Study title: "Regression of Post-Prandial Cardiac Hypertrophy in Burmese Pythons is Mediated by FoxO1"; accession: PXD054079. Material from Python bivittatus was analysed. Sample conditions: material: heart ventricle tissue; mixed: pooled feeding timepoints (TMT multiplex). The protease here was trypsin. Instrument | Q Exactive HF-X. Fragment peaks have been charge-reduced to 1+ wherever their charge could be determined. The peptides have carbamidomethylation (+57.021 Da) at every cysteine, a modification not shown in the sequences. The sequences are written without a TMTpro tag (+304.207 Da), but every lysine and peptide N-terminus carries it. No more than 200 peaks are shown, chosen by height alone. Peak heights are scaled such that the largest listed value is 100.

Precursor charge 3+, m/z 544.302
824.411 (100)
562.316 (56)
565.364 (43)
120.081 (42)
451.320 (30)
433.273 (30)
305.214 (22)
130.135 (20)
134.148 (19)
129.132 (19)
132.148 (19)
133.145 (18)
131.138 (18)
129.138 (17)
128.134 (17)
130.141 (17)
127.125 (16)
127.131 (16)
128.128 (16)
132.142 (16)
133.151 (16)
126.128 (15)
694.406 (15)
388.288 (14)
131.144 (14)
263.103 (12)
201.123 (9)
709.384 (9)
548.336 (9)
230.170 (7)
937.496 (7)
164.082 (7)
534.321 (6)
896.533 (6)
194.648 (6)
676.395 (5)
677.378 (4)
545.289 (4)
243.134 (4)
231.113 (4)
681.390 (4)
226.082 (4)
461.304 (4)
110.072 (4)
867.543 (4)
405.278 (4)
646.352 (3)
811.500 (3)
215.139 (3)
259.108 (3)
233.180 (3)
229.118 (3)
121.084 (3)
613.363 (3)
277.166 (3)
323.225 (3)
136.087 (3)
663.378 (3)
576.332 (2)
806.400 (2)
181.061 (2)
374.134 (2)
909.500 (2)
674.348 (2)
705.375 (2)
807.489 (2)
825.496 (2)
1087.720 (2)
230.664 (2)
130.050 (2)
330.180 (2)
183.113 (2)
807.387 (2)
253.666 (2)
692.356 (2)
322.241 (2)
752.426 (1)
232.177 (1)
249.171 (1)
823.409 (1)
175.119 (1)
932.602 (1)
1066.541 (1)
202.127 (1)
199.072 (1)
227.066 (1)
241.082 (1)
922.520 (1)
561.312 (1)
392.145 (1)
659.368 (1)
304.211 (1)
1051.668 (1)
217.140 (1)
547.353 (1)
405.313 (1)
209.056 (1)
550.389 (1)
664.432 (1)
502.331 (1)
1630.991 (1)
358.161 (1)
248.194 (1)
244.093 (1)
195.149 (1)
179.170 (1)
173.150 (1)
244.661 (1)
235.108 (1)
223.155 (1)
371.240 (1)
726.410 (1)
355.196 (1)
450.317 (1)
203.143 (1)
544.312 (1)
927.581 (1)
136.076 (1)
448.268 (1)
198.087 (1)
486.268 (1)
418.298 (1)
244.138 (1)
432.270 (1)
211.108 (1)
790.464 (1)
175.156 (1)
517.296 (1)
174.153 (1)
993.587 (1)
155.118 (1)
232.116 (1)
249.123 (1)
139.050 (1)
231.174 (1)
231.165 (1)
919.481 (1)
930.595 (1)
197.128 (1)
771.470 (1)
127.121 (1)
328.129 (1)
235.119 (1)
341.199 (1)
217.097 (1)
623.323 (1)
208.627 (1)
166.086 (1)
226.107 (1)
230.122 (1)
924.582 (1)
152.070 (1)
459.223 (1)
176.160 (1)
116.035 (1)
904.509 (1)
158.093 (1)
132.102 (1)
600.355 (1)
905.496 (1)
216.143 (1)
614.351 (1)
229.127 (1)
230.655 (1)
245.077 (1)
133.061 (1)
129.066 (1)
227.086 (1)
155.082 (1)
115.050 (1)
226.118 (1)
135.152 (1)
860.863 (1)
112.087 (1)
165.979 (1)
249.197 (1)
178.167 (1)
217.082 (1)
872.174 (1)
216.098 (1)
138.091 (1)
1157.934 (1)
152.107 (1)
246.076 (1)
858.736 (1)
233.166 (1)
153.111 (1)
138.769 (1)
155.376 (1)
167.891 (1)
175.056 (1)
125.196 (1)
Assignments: y1 +K at 451.32, y2 +N at 565.36, y3 +E at 694.41, y4 +L at 807.49, y5 +D at 922.52, b1 +Q at 433.27, b2 +E at 562.32, b3 +F at 709.38, b4 +D at 824.41, b5 +L at 937.50, b6 +E at 1066.54, y2-H2O at 547.35, y2-NH3 at 548.34, y3-H2O at 676.40, y3-NH3 at 677.38, y4-NH3 at 790.46, y5-H2O at 904.51, y5-NH3 at 905.50, b3-NH3 at 692.36, b4-H2O at 806.40, b4-NH3 at 807.39, b5-H2O at 919.48, a1 at 405.28, a2 at 534.32, a3 at 681.39, a5 at 909.50, internal DL-CO at 201.12, internal LE-CO at 215.14, internal EN-CO at 216.10, internal EN-H2O at 226.08, internal DL at 229.12, internal FD-CO at 235.11, internal LE at 243.13, internal EN at 244.09, internal FD at 263.10, internal DLE at 358.16, internal EFD-H2O at 374.13, internal EFD at 392.15, F immonium at 120.08, tag ion at 305.21, reporter ion at 126.13, reporter ion at 127.12, reporter ion at 127.13, reporter ion at 127.13, reporter ion at 128.13, reporter ion at 128.13, reporter ion at 129.13, reporter ion at 129.14, reporter ion at 130.14, reporter ion at 130.14, reporter ion at 131.14, reporter ion at 131.14, reporter ion at 132.14, reporter ion at 132.15, reporter ion at 133.15, reporter ion at 133.15, reporter ion at 134.15, reporter ion at 135.15, F immonium M+1 at 121.08, internal DL-CO M+1 at 202.13, internal LE-CO M+1 at 216.14, internal DL M+1 at 230.12, internal LE M+1 at 244.14
Candidate sequences:
1) QEFDLENK | 0.99
PTMs: only the fixed ones
Calculated mass: 1629.8859 Da
Bond coverage: 7 of 7
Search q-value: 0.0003
Protein match: Phosphoglucomutase-like protein 5 (PGM5, A0A9F2WHC1)
Protein positions: 178-185
Order taken from the database: none